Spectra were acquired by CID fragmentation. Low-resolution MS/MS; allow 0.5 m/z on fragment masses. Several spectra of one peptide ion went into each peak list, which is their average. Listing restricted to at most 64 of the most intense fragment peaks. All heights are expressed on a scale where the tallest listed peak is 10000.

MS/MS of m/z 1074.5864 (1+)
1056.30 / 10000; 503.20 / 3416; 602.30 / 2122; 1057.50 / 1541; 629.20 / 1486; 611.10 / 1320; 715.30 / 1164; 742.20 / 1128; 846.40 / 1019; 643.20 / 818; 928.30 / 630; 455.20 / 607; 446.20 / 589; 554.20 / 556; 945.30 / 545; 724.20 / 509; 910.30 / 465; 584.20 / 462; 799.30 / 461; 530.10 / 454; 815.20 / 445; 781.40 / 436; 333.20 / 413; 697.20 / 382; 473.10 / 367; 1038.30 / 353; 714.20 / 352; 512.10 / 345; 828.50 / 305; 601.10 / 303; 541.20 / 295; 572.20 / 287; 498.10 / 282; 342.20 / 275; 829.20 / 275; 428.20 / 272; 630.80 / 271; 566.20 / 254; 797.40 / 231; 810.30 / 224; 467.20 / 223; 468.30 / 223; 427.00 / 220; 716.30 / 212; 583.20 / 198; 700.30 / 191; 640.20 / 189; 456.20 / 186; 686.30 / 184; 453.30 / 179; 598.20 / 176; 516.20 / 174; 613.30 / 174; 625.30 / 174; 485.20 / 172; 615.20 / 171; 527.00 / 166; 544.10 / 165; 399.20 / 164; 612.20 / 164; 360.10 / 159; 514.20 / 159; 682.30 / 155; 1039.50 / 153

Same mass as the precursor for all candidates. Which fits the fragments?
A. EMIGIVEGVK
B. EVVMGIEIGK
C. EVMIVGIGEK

Chosen: C (EVMIVGIGEK). Series b and y, matched ions: 5 for A, 6 for B and 14 for C.

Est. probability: 0.99
Peak annotations: {"503.20": "y5", "602.30": "y6 +V", "715.30": "y7 +I", "846.40": "y8 +M", "629.20": "b6", "742.20": "b7 +I", "611.10": "b6-H2O", "1056.30": "precursor-H2O", "612.20": "b6-H2O M+1", "716.30": "y7 M+1"}